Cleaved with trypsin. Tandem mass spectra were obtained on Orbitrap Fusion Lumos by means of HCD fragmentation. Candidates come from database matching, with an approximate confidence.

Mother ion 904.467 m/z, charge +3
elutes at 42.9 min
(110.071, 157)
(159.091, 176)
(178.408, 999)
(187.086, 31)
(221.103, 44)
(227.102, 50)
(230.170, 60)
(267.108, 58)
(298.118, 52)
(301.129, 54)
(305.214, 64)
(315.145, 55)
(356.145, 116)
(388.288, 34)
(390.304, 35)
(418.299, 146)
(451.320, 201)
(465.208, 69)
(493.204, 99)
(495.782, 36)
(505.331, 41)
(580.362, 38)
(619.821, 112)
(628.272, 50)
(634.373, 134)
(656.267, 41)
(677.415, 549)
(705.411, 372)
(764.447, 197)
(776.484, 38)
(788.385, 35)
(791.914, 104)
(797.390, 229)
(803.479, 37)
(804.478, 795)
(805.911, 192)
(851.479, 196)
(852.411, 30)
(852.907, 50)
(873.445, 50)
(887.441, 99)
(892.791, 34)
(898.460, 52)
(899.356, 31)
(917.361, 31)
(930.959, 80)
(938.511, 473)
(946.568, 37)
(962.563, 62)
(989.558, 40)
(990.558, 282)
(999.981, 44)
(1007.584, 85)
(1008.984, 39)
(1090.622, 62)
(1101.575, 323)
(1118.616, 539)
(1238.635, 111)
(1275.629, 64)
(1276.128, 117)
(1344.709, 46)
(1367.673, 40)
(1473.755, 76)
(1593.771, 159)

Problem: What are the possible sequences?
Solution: (tmtpro)-LSEAVWQPEEHYSSSPEK(tmtpro) (firm)

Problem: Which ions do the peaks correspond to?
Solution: 451.320 y1, 580.362 y2, 677.415 y3, 764.447 y4, 851.479 y5, 938.511 y6, 1101.575 y7, 1238.635 y8, 619.821 y8 2+, 1367.673 y9, 1593.771 y11, 797.390 y11 2+, 418.299 b1, 505.331 b2, 634.373 b3, 705.411 b4, 804.478 b5, 990.558 b6, 1118.616 b7, 1344.709 b9, 1473.755 b10, 805.911 b11 2+, 887.441 b12 2+, 930.959 b13 2+, 788.385 y11-H2O 2+, 852.411 y12-H2O 2+, 852.907 y12-NH3 2+, 1008.984 b15-H2O 2+, 390.304 a1, 776.484 a5, 962.563 a6, 1090.622 a7, 898.460 parent-H2O 3+, 227.102 internal-PE, 267.108 internal-EH, 301.129 internal-HY, 315.145 internal-WQ, 356.145 internal-PEE, 493.204 internal-PEEH, 656.267 internal-PEEHY, 110.071 Imm-H, 159.091 Imm-W, 305.214 tag ion

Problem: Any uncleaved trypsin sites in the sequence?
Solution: No, none.

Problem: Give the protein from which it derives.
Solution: DmX-like protein 1 (DMXL1, Q9Y485), residues 904 to 921.